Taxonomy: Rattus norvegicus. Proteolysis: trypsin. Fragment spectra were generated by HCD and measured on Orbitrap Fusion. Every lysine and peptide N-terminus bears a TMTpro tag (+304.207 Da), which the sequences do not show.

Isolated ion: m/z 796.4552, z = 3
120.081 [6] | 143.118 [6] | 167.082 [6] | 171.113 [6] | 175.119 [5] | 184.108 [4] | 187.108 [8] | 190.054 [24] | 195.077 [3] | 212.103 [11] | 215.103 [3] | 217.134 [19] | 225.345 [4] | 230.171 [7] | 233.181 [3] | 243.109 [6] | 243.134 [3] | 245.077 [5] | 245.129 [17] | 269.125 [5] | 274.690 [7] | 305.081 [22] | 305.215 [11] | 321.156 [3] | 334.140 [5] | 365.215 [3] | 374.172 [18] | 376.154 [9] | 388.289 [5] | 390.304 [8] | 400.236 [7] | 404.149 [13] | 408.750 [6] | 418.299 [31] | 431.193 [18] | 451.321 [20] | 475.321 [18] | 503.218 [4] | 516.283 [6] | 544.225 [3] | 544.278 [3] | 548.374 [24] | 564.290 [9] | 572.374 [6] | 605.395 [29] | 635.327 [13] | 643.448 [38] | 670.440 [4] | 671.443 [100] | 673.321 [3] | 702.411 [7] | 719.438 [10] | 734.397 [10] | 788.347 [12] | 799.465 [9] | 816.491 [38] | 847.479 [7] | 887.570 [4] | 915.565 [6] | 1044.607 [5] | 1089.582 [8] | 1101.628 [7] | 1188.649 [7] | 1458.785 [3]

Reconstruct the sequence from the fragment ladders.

Charge 3+ and m/z 796.4552 put the neutral mass of the precursor at 2386.344 Da.

We read the y series from the C-terminus, starting from water plus a proton (19.018):
y1 451.321: +432.303 = K(+304.21)
y2 548.374: +97.053 = P
y3 605.395: +57.021 = G
y4 719.438: +114.043 = N
y5 816.491: +97.053 = P
From the end of the y ladder to the whole peptide (MH+): 1570.86 = unidentified residues

Starting from a proton (1.007), the b series reads from the N-terminus:
b1 418.299: +417.292 = L/I with the terminal +304.21
b2 475.321: +57.022 = G
b3 572.374: +97.053 = P
b4 671.443: +99.069 = V
b6 915.565: +244.122 = possibly F + P, or L/I + M (order not shown)
b7 1044.607: +129.042 = E
b8 1101.628: +57.021 = G
b ion 1458.785: +357.157 = unidentified residues

b 1458.785 plus y 816.491 differs from the neutral mass plus two protons by 113.08 = L/I

These steps get as far as LGPV[244.122 Da]EG[357.157 Da]LPNGPK, leaving the gaps open. L stands for leucine or isoleucine, which have the same mass.

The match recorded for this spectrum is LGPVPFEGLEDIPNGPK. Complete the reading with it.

PF accounts for the 244.122 gap (calc. 244.121).
LED accounts for the 357.157 gap (calc. 357.154).
Calculated mass 2386.339 Da; observed 2386.344 Da.

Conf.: high
Annotated peaks:
671.443: b4
643.448: a4
816.491: y5
418.299: b1
605.395: y3
548.374: y2
451.321: y1
217.134: int(PF-CO)
374.172: int(PFE)
475.321: b2
431.193: int(PFEG)
245.129: int(PF)
212.103: int(PN)
305.215: cleaved tag
719.438: y4
799.465: y5-NH3
390.304: a1
400.236: y5-NH3++
702.411: y4-NH3
274.690: y2++
1101.628: b8
143.118: int(GL-CO)
408.750: y5++
120.081: Imm-F
915.565: b6
171.113: int(GL)
572.374: b3
1044.607: b7
245.077: int(ED)
334.140: int(FEG)
269.125: int(PNG)
184.108: int(PN-CO)
887.570: a6
1458.785: b11
243.134: int(LE)
544.278: int(PFEGL)
673.321: int(PFEGLE)